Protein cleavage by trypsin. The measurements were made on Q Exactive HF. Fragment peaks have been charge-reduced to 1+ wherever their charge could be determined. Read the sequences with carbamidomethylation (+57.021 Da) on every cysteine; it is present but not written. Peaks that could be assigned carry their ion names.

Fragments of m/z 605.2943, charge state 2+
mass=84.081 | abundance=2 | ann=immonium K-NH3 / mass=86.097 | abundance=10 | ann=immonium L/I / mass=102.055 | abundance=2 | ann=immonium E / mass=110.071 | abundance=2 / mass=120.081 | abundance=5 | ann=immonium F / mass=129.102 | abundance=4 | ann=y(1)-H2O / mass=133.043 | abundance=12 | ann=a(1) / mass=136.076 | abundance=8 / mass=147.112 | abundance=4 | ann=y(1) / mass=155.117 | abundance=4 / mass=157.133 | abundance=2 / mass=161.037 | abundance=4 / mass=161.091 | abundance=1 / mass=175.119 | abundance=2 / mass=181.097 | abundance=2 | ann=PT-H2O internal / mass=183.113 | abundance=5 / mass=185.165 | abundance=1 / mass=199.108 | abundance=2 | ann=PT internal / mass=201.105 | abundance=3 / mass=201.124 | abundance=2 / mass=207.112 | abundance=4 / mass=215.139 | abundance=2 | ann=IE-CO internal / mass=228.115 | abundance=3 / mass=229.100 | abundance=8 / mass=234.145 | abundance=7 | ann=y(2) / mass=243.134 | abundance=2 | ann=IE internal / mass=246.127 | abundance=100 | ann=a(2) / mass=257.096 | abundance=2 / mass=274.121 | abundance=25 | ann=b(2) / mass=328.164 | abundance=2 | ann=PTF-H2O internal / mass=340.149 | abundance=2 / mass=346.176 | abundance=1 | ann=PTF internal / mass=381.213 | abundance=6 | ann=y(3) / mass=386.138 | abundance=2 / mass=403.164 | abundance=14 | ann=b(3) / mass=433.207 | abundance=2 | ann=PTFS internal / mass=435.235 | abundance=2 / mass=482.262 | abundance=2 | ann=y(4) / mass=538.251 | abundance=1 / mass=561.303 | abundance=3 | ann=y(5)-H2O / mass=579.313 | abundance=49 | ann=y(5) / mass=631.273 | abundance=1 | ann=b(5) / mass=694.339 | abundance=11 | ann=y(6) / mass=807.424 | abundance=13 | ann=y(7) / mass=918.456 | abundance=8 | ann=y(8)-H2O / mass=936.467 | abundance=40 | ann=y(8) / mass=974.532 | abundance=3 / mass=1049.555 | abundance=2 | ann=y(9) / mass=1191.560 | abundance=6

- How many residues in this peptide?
  10 residues long.

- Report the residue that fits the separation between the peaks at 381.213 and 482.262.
  The peaks are 101.049 apart, matching threonine (T) with residue mass 101.048.

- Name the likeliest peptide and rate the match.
  CIELDPTFSK
Match probability: 0.99